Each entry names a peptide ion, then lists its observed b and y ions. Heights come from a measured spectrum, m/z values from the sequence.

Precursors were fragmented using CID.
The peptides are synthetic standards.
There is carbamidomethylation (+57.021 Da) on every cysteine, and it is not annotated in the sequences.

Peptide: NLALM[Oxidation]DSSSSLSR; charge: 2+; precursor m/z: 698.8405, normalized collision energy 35
(228.134,0.28) b2|(262.151,0.17) y2|(299.171,0.45) b3|(362.185,0.01) y7++|(375.235,0.13) y3|(412.255,0.22) b4|(462.267,0.22) y4|(493.216,0.08) y9++|(549.299,0.35) y5|(549.758,0.35) y10++|
(559.291,0.19) b5|(585.277,0.54) y11++|(636.331,0.23) y6|(641.819,0.14) y12++|(674.318,0.22) b6|(723.363,0.29) y7|(761.350,0.15) b7|(838.390,0.62) y8|(848.382,0.12) b8|(935.414,0.08) b9|
(985.425,1.00) y9|(1022.446,0.03) b10|(1098.510,0.82) y10|(1135.530,0.15) b11|(1169.547,0.79) y11|(1222.562,0.07) b12|(1282.631,0.01) y12

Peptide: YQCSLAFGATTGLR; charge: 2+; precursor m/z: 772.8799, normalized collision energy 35
(288.203,0.01) y2|(292.129,0.19) b2|(338.193,0.01) y7++|(345.224,0.08) y3|(411.727,0.01) y8++|(446.272,0.12) y4|(447.246,0.01) y9++|(452.160,0.14) b3|(503.788,0.01) y10++|(539.192,0.03) b4|
(547.304,0.30) y11++|(547.320,0.30) y5|(618.357,0.19) y6|(627.319,0.09) y12++|(652.276,0.23) b5|(675.378,0.97) y7|(691.348,0.05) y13++|(723.313,0.22) b6|(822.447,0.89) y8|(870.381,0.29) b7|
(893.484,1.00) y9|(927.403,0.08) b8|(998.440,0.16) b9|(1006.568,0.17) y10|(1093.600,0.31) y11|(1099.488,0.08) b10|(1200.535,0.03) b11|(1253.631,0.69) y12|(1257.557,0.02) b12|(1370.641,0.06) b13|
(1381.689,0.01) y13

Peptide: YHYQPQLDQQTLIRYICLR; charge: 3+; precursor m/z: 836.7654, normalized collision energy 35
(281.163,0.01) y4++|(288.203,0.03) y2|(301.130,0.86) b2|(345.156,0.03) b5++|(409.185,0.06) b6++|(448.234,0.05) y3|(464.193,0.61) b3|(497.287,0.07) y7++|(523.241,0.06) b8++|(553.829,0.04) y8++|
(561.318,0.08) y4|(592.251,0.53) b4|(604.353,0.05) y9++|(651.299,0.08) b10++|(668.382,0.12) y10++|(689.304,0.22) b5|(701.823,0.28) b11++|(724.381,0.17) y5|(732.411,1.00) y11++|(758.365,0.11) b12++|
(814.907,0.88) b13++|(817.363,0.26) b6|(846.467,0.08) y13++|(880.482,0.07) y6|(892.958,0.05) b14++|(910.496,0.19) y14++|(930.447,0.12) b7|(974.489,0.13) b15++|(993.566,0.08) y7|(1031.031,0.13) b16++|
(1045.474,0.23) b8|(1106.650,0.09) y8|(1167.589,0.09) b18++|(1173.113,0.12) y18++|(1207.698,0.04) y9|(1301.591,0.02) b10|(1335.757,0.02) y10|(1402.639,0.01) b11|(1463.815,0.07) y11|(1515.723,0.01) b12|
(1578.842,0.01) y12|(1784.908,0.01) b14|(1819.985,0.01) y14